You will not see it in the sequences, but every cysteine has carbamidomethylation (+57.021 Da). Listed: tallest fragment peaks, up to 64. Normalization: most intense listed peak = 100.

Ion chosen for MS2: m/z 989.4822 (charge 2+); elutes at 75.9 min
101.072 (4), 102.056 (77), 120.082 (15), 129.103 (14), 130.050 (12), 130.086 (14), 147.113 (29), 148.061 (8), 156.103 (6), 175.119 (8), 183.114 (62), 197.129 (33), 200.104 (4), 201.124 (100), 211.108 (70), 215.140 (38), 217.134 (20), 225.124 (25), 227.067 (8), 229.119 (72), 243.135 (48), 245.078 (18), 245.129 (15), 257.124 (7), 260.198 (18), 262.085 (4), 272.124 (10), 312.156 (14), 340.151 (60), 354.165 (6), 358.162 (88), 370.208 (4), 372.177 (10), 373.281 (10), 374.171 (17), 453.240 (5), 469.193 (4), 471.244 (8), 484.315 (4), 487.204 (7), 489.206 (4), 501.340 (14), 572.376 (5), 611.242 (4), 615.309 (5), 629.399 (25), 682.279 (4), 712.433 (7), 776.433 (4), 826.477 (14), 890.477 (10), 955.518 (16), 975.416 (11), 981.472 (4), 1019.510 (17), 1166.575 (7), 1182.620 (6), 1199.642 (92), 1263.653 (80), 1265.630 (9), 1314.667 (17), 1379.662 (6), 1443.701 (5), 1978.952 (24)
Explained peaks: 101.072 -> immonium Q, 102.056 -> a1+, 120.082 -> immonium F, 129.103 -> y1-H2O+, 130.086 -> y1-NH3+, 147.113 -> y1+, 200.104 -> AQ internal, 201.124 -> a2+, 211.108 -> b2-H2O+, 215.140 -> EL-CO internal, 217.134 -> PF-CO internal, 225.124 -> EL-H2O internal, 227.067 -> ED-H2O internal, 229.119 -> b2+, 243.135 -> EL internal, 245.078 -> ED internal, 245.129 -> PF internal, 257.124 -> GAQ internal, 260.198 -> y2+, 262.085 -> NM[Oxidation] internal, 340.151 -> b3-H2O+, 354.165 -> ELE-H2O internal, 358.162 -> b3+, 370.208 -> GAQL internal, 372.177 -> ELE internal, 373.281 -> y3+, 374.171 -> PFE internal, 453.240 -> b4-H2O+, 471.244 -> b4+, 484.315 -> y4-NH3+, 487.204 -> ELED internal, 501.340 -> y4+, 572.376 -> y5+, 629.399 -> y6+, 712.433 -> y7-CH4SO+, 776.433 -> y7+, 826.477 -> y8-CH4SO+, 890.477 -> y8+, 955.518 -> y9-CH4SO+, 1019.510 -> y9+, 1166.575 -> y10+, 1199.642 -> y11-CH4SO+, 1263.653 -> y11+, 1314.667 -> y12-CH4SO+
Possible sequences:
1. EVELEDPFENM[Oxidation]GAQLLK (0.99)
Modifications: oxidation on M11 | Molecular formula: C86H136N20O31S | Calculated monoisotopic mass: 1976.9401 Da | Neutral mass: 1976.950 Da

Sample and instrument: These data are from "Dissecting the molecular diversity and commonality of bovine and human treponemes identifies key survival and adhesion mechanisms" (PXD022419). Sample details: organism: Treponema sp. T19; material: cell pellet. Digestion was done with trypsin. The instrument used was Q Exactive.